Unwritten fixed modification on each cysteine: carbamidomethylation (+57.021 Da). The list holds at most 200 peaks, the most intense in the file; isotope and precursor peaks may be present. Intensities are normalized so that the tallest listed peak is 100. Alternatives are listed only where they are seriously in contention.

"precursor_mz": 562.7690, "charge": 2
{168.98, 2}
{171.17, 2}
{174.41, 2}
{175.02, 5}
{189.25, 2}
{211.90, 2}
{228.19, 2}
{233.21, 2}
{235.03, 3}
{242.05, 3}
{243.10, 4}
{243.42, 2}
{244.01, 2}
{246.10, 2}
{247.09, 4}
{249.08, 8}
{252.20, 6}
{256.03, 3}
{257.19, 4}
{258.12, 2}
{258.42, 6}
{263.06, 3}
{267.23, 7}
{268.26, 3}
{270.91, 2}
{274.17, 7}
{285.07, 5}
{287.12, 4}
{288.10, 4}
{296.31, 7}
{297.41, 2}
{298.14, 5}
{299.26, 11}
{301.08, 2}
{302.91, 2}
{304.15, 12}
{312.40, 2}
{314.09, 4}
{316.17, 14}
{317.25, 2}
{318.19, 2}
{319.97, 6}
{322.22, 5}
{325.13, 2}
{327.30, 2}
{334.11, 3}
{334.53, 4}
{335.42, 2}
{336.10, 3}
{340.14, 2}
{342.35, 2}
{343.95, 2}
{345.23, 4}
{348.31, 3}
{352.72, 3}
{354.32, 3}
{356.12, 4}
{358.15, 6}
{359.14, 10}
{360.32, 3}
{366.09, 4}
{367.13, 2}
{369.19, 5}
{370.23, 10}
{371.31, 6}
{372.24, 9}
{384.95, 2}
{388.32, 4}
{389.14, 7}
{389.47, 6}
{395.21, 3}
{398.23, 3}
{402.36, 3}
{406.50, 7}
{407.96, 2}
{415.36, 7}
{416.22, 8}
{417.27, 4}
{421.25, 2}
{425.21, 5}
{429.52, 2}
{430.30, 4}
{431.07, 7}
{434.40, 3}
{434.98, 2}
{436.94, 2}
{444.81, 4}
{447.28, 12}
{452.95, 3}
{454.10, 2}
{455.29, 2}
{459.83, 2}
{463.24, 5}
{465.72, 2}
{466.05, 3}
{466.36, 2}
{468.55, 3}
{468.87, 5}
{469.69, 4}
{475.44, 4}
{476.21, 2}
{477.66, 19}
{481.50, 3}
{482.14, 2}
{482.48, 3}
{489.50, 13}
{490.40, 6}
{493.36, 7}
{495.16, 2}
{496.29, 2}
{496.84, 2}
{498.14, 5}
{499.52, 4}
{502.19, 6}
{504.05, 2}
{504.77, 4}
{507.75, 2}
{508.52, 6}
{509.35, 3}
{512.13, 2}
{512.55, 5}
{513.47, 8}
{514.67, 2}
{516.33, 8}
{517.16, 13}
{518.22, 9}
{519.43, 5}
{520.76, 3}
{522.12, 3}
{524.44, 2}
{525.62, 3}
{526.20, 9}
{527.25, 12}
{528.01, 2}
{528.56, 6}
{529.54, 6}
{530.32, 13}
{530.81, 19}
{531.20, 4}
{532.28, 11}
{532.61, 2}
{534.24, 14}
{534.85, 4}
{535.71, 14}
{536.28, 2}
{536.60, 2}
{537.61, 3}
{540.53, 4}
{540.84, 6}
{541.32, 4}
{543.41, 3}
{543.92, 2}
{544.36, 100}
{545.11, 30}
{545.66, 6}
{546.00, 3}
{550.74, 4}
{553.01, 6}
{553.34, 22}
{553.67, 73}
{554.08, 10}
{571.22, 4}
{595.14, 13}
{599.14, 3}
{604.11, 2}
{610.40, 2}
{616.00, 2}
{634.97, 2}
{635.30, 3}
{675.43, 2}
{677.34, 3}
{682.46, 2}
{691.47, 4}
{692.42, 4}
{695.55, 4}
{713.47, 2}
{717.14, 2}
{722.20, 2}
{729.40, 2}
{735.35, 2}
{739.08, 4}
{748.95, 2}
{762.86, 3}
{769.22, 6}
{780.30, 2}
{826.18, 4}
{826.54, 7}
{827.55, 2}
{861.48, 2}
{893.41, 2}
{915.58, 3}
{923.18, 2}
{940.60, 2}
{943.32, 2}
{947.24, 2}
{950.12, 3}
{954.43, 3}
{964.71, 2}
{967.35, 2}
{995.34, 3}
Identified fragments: y2+ at 322.22 | y3+ at 421.25 | y5+ at 595.14 | y9+ at 954.43 | y9++ at 477.66 | b3+ at 299.26 | b6+ at 530.32 | y2-H2O+ at 304.15 | y10++ or b6-NH3+ at 513.47 | precursor-H2O++ at 553.67
Proposed peptide: VAQGSSSSVM(+15.99)R
Est. probability: 0.99
Protein: DUF2470 domain-containing protein (AB1Y20_018802, A0AB34JSR0)
Protein positions: 269-279

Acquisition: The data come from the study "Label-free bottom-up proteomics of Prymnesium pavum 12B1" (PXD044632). Organism: Prymnesium parvum. The sample: strain: 12B1; material: lyophilized cell pellet; extract: tryptic peptides (urea/SDS lysate). Proteins were cut into peptides with trypsin. Mass spectrometer Orbitrap Fusion, fragmentation CID. Fragment tolerance: 0.5 m/z.